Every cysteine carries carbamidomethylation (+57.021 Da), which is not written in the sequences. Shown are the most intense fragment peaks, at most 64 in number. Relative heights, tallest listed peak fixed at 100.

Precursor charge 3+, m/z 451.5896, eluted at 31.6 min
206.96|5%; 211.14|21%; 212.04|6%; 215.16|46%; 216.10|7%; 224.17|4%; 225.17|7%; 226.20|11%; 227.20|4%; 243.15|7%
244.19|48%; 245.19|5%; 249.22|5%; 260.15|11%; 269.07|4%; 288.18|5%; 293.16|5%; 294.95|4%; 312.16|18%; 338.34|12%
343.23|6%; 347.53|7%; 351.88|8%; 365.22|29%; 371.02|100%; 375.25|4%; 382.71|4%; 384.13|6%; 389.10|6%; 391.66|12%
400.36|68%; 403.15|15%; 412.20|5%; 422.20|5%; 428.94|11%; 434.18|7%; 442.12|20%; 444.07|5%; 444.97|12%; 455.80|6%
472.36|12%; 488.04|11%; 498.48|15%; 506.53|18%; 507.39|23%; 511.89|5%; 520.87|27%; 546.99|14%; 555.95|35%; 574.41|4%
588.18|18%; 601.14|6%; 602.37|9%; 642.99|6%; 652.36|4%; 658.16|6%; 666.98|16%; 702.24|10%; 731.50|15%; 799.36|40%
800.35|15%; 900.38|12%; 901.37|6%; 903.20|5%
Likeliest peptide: ELPLTPNGKLDR (99%)
Mods: none
Chemical formula: C59H101N17O19
Monoisotopic mass: 1351.7460 Da
Precursor mass error: +0.7 ppm
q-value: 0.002
Protein match: Dimodular nonribosomal peptide synthase (dhbF, P45745)
Neutral mass: 1351.747 Da
Peak annotations:
403.15 → y3
588.18 → y5
702.24 → y6
351.88 → y6 2+
799.36 → y7
400.36 → y7 2+
900.38 → y8
507.39 → y9 2+
555.95 → y10 2+
371.02 → y10 3+
243.15 → b2
215.16 → a2
312.16 → a3
800.35 → y7 isotope
901.37 → y8 isotope

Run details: This one is from Bacillus subtilis subsp. subtilis NCIB 3610 = ATCC 6051 = DSM 10. Protein digestion was performed with trypsin. How were the ions fragmented? By HCD. Low-resolution MS/MS; allow 0.5 m/z on fragment masses.